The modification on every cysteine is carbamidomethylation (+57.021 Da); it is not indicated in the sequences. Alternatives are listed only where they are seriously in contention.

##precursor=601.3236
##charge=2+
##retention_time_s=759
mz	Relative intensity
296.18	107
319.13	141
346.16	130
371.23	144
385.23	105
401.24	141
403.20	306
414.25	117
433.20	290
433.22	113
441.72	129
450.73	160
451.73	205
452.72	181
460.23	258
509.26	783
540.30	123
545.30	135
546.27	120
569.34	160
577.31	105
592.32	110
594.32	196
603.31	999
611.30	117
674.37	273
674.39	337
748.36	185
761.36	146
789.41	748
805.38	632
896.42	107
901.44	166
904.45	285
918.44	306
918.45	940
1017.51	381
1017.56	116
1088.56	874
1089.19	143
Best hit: LAVEDKLEER
How sure: 99%
Modified residues: none; Intensity explained: 45%; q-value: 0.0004; Neutral mass: 1200.633 Da
Assignments: 433.20 (y(3)), 674.39 (y(5)), 789.41 (y(6)), 918.45 (y(7)), 1017.51 (y(8)), 509.26 (y(8)²⁺), 1088.56 (y(9)), 901.44 (y(7)-NH3), 450.73 (y(7)-H2O²⁺), 592.32 (parent-H2O²⁺), 371.23 (internal-KLE)

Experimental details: Sampled organism(s): Nicotiana benthamiana. Recorded for this sample: material: leaf; treatment: TurboID-EYFP-p14 (bait); extract: streptavidin enrichment of biotinylated proteins; dose: 200 µM biotin; time: 40 h post-infiltration plus 6 h biotin; method: timsTOF Pro 2, DDA. Proteolytic enzyme: trypsin.